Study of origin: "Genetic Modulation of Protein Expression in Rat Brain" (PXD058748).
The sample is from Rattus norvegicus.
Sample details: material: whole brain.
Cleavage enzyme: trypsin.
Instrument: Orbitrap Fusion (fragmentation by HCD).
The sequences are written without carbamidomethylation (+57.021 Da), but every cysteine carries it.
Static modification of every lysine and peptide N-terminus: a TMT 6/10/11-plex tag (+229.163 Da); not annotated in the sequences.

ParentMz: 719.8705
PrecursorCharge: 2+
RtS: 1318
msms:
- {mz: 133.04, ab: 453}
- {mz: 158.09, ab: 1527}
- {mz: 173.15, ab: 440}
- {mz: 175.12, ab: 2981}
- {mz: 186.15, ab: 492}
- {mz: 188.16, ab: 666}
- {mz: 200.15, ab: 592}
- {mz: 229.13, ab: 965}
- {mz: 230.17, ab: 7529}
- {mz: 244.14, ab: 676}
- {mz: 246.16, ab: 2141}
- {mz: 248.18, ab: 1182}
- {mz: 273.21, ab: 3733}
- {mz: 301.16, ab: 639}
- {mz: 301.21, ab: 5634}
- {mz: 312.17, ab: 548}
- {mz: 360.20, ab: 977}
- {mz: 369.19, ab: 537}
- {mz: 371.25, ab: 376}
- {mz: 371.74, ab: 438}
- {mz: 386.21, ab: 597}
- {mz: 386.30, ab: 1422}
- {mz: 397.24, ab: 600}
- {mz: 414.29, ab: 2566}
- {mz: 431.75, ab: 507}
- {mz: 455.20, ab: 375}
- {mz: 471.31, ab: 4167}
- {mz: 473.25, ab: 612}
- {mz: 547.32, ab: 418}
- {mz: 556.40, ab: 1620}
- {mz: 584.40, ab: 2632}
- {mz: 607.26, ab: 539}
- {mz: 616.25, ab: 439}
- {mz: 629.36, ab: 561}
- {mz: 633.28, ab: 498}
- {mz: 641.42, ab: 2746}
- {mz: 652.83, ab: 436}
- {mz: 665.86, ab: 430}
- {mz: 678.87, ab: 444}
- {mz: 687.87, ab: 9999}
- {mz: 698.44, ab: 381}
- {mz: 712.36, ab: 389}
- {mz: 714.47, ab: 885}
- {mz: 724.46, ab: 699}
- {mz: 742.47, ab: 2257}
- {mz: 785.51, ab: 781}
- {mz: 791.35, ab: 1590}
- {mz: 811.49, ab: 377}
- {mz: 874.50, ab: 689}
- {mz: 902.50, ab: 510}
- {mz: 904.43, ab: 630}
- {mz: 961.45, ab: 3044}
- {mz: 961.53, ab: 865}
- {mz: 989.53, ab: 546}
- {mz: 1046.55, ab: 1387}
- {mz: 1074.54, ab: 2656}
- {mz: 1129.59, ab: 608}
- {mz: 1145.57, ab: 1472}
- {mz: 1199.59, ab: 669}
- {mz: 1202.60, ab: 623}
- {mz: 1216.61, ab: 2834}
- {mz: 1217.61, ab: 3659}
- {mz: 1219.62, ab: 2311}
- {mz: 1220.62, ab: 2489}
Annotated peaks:
y1 175.12
y2 246.16
b1 301.21
b2 414.29
b3 471.31
b4 584.40
b5 641.42
b6 742.47
b7 902.50
b8 989.53
b9 1046.55
y1-NH3 158.09
y2-NH3 229.13
y4-CH4SO 386.21
y5-CH4SO 473.25
y6-CH4SO 633.28
y8-CH4SO 791.35
y9-CH4SO 904.43
y10-CH4SO 961.45
y11-CH4SO 1074.54
b6-H2O 724.46
b10-CH4SO 1129.59
a1 273.21
a2 386.30
a4 556.40
a6 714.47
a7 874.50
a8 961.53
precursor-CH4SO^2 687.87
immonium C(cam) 133.04
tag ion 230.17
First choice: ALGLGTCSGM(ox)AR (secure, 99%)
Mods: oxidation on M10; Molecular formula: C55[13C]4H104N17[15N]O19S2; Theoretical neutral mass: 1437.7271 Da; Matched intensity: 71%; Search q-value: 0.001; Taxon: Rattus norvegicus; Residues whose order the peaks leave open: none